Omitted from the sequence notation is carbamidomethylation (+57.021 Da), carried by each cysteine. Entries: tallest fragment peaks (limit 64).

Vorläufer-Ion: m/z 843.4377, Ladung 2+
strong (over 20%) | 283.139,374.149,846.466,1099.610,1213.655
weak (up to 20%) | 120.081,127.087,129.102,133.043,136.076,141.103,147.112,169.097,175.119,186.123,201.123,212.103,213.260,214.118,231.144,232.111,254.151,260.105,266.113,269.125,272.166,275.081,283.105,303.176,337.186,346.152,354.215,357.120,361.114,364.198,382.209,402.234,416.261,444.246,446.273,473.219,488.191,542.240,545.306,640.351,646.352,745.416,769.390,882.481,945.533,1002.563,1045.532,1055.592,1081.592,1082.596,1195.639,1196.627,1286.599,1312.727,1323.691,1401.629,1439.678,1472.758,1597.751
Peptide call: VNCVNPGVTVTELQR [very strong, 99%]
Mods: only the fixed ones | Mass error: +2.5 ppm | Matched intensity: 72% | Taxon: Dreissena polymorpha | Observed mass: 1684.861 Da | Order not fixed by the main ion series: V1-N2
Assignments: 175.12: y1, 303.18: y2, 416.26: y3, 545.31: y4, 646.35: y5, 745.42: y6, 846.47: y7, 945.53: y8, 1002.56: y9, 1099.61: y10, 1213.66: y11, 1312.73: y12, 1472.76: y13, 214.12: b2, 374.15: b3, 473.22: b4, 1081.59: y10-H2O, 1082.60: y10-NH3, 1195.64: y11-H2O, 1196.63: y11-NH3, 357.12: b3-NH3, 186.12: a2, 346.15: a3, 201.12: int VT, 212.10: int NP, 232.11: int CV-CO, 254.15: int PGV, 260.11: int CV, 269.13: int NPG, 275.08: int NC, 488.19: int NCVN, 133.04: imm(C(cam))

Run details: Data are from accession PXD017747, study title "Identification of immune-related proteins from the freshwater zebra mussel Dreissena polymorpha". The biological material was derived from Dreissena polymorpha. Digestion was done with trypsin. Mass spectrometer used: Q Exactive HF.